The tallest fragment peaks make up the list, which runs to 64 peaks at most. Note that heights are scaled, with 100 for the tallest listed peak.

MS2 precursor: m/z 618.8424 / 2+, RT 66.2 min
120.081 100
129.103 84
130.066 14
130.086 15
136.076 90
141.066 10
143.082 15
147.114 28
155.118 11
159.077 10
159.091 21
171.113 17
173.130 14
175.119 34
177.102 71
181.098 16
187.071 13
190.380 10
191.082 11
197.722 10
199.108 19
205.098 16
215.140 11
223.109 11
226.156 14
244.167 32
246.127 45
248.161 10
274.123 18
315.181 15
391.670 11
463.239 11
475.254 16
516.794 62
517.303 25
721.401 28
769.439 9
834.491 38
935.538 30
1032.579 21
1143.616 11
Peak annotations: 147.114 is y1+; 244.167 is y2+; 721.401 is y5+; 834.491 is y6+; 935.538 is y7+; 1032.579 is y8+; 516.794 is y8++; 205.098 is b2+; 129.103 is y1-H2O+; 130.086 is y1-NH3+; 226.156 is y2-H2O+; 177.102 is a2+; 171.113 is int PT-CO; 181.098 is int PT-H2O; 199.108 is int PT; 215.140 is int TL; 315.181 is int WK; 463.239 is int LYW; 475.254 is int PTLY; 120.081 is Imm-F; 136.076 is Imm-Y; 159.091 is Imm-W
Possible sequences:
  GFPTLYWKPK	99%
Modified residues: none
Monoisotopic mass: 1235.6703 Da
Mass error: -0.0 ppm
Bonds covered: 6 of 9
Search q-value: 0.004
Order not fixed by the main ion series: G1-F2, Y6-K8

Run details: Cleavage enzyme: trypsin. Acquisition was done on Q Exactive HF.